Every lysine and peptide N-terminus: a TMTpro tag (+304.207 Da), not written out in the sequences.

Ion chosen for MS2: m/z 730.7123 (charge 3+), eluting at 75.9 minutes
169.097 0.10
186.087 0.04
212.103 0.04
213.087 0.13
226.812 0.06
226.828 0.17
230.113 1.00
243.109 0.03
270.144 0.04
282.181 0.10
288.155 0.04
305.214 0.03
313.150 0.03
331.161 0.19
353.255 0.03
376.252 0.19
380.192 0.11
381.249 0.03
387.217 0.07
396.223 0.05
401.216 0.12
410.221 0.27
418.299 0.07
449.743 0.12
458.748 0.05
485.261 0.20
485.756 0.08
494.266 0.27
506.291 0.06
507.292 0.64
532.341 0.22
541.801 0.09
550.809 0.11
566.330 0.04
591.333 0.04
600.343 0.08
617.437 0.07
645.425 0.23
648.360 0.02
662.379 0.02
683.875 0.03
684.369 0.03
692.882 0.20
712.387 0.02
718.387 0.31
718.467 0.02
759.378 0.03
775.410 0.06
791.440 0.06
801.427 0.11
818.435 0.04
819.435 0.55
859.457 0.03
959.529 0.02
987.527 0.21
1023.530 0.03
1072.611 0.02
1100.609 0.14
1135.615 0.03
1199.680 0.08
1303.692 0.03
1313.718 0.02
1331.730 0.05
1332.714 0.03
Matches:
- AMPNTPALVNAGMTSVTPN, probability 99%
Elemental formula: C87[13C]7H157N23[15N]2O30S2
Calculated mass: 2189.1145 Da
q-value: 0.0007
Peptide ends: one end was not made by the enzyme
What each peak is:
  230.113 y2
  331.161 y3
  376.252 b1
  507.292 b2
  718.387 b4
  819.435 b5
  987.527 b7
  1100.609 b8
  1199.680 b9
  1313.718 b10
  212.103 y2-H2O
  213.087 y2-NH3
  313.150 y3-H2O
  801.427 b5-H2O
  791.440 a5
  959.529 a7
  1072.611 a8
  169.097 int. PA
  186.087 int. NA
  243.109 int. NAG
  270.144 int. TPA
  282.181 int. PAL
  288.155 int. TSV
  381.249 int. PALV
  566.330 int. PALVNA
  305.214 tag ion

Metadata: Digest: trypsin. The instrument used was Orbitrap Fusion Lumos.